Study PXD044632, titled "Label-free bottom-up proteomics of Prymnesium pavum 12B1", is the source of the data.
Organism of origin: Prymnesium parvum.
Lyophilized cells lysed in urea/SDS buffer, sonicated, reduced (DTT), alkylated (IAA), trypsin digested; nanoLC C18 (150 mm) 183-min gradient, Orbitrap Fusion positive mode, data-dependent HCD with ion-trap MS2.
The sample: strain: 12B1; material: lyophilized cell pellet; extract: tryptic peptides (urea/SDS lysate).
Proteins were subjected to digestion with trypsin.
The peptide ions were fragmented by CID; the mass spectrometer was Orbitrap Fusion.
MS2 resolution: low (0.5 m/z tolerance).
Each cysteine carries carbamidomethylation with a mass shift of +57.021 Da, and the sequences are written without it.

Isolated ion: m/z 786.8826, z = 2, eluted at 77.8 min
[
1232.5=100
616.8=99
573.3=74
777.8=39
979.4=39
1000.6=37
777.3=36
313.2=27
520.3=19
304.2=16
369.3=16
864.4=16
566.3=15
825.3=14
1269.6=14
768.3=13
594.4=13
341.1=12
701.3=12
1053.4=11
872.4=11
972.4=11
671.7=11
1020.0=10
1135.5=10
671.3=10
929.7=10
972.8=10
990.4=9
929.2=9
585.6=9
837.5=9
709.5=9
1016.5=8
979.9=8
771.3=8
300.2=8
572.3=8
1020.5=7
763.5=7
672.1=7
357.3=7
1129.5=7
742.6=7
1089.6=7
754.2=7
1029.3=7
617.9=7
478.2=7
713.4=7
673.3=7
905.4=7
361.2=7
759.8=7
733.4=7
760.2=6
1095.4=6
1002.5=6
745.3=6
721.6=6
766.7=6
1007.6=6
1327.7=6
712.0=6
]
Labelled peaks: 304.2 is y(2), 313.2 is a(4), 341.1 is b(4), 478.2 is b(6)-NH3, 573.3 is y(5), 594.4 is b(7), 616.8 is y(11)++, 701.3 is y(6), 709.5 is b(8), 777.8 is precursor-H2O++, 864.4 is y(7), 872.4 is b(9), 979.4 is y(8), 1000.6 is b(10), 1135.5 is y(10), 1232.5 is y(11), 1269.6 is b(13), 1327.7 is y(12)-H2O
Best match: LGGLPGVDYQPGDER
Certainty: confident, 99%
Molecular formula: C68H105N19O24
Precursor mass error: -4.7 ppm
Bonds covered: 7 of 14
Taxon: Prymnesium parvum
Neutral mass: 1571.751 Da